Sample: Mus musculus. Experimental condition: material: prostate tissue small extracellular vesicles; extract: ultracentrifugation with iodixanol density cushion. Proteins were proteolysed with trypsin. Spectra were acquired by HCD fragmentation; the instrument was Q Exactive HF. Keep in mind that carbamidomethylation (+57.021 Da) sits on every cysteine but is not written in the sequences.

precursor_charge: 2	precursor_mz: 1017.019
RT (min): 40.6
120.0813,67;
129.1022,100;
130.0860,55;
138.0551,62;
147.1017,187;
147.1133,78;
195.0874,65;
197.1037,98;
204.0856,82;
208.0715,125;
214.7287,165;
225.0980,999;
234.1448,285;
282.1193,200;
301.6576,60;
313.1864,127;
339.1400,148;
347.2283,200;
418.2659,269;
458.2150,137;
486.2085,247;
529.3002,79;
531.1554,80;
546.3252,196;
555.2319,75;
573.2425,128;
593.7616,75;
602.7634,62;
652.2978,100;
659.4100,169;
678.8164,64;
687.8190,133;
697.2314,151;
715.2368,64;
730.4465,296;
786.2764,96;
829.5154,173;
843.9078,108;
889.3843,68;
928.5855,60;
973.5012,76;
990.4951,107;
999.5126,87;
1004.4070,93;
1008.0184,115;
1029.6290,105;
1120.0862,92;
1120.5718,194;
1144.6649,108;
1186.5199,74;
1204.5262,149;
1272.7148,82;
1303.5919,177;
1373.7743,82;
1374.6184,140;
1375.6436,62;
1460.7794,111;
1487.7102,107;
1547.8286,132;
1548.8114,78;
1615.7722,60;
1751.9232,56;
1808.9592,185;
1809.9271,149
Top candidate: SHGGFSSTQDTVVALQALSK
Confidence in the match: 99%
Other possibilities: none found
Mods: none | Formula: C87H141N25O31 | Monoisotopic mass: 2032.0225 Da | Cleavages seen: 19 of 19 | Organism: Mus musculus | Observed mass: 2032.023 Da | Stretches of unproven order: none
Peak annotations:
120.0813,67 imm(F);
129.1022,100 y1-H2O;
130.0860,55 y1-NH3;
138.0551,62 unassigned;
147.1017,187 unassigned;
147.1133,78 y1;
195.0874,65 internal-HG;
197.1037,98 a2;
204.0856,82 unassigned;
208.0715,125 unassigned;
214.7287,165 unassigned;
225.0980,999 b2;
234.1448,285 y2;
282.1193,200 b3;
301.6576,60 unassigned;
313.1864,127 internal-ALQ;
339.1400,148 b4;
347.2283,200 y3;
418.2659,269 y4;
458.2150,137 a5;
486.2085,247 b5;
529.3002,79 y5-NH3;
531.1554,80 unassigned;
546.3252,196 y5;
555.2319,75 b6-H2O;
573.2425,128 b6;
593.7616,75 b12-H2O²⁺;
602.7634,62 b12²⁺;
652.2978,100 b13²⁺;
659.4100,169 y6;
678.8164,64 b14-H2O²⁺;
687.8190,133 b14²⁺;
697.2314,151 unassigned;
715.2368,64 unassigned;
730.4465,296 y7;
786.2764,96 unassigned;
829.5154,173 y8;
843.9078,108 b17²⁺;
889.3843,68 b9;
928.5855,60 y9;
973.5012,76 y19²⁺;
990.4951,107 unassigned;
999.5126,87 unassigned;
1004.4070,93 b10;
1008.0184,115 parent-H2O²⁺;
1029.6290,105 y10;
1120.0862,92 unassigned;
1120.5718,194 unassigned;
1144.6649,108 y11;
1186.5199,74 b12-H2O;
1204.5262,149 b12;
1272.7148,82 y12;
1303.5919,177 b13;
1373.7743,82 y13;
1374.6184,140 b14;
1375.6436,62 unassigned;
1460.7794,111 y14;
1487.7102,107 b15;
1547.8286,132 y15;
1548.8114,78 unassigned;
1615.7722,60 b16;
1751.9232,56 y17;
1808.9592,185 y18;
1809.9271,149 unassigned